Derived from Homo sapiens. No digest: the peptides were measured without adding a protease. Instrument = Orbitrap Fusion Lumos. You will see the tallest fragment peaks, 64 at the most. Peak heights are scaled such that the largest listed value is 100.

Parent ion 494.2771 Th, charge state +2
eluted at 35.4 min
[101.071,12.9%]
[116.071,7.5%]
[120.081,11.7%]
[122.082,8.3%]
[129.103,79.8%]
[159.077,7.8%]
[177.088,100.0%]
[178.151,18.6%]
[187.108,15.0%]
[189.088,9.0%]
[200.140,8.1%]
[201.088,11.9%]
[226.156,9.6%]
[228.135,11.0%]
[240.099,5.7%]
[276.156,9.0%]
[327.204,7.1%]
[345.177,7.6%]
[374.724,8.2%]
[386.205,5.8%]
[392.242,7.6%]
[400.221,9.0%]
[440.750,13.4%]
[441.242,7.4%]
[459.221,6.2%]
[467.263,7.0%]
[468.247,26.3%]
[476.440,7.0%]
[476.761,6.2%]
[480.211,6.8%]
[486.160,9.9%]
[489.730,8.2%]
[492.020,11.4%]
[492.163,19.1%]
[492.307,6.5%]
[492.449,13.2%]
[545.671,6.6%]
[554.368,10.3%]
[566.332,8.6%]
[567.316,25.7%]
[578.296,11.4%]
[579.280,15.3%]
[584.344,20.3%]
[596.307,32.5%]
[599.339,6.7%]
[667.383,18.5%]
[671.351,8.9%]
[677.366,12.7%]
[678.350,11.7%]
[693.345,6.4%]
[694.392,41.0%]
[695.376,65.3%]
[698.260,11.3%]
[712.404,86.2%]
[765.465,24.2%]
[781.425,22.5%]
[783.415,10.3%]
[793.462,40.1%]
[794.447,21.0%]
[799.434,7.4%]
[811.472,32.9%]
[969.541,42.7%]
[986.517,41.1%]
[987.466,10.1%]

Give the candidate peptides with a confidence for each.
{"QEKVVQVSA": 0.98}

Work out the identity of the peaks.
{"101.071": "a1+", "159.077": "y2-H2O+", "177.088": "y2+", "187.108": "internal-VS", "200.140": "internal-VQ-CO", "228.135": "internal-VQ", "240.099": "b2-H2O+", "276.156": "y3+", "327.204": "internal-VVQ", "386.205": "b3+", "440.750": "b8-H2O++", "441.242": "b8-NH3++", "467.263": "b4-H2O+", "468.247": "b4-NH3+", "566.332": "b5-H2O+", "567.316": "b5-NH3+", "584.344": "b5+", "694.392": "b6-H2O+", "695.376": "b6-NH3+", "712.404": "b6+", "793.462": "b7-H2O+", "794.447": "b7-NH3+", "811.472": "b7+"}

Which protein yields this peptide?
Regulator of chromosome condensation (RCC1, P18754), residues 118 to 126.

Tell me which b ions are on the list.
b3, b5, b6 and b7.

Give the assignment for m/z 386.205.
The signal at m/z 386.205 is annotated b3+: the first 3 residues (QEK), charge 1+.

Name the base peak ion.
m/z 177.088: y2+, the last 2 residues (SA), charge 1+.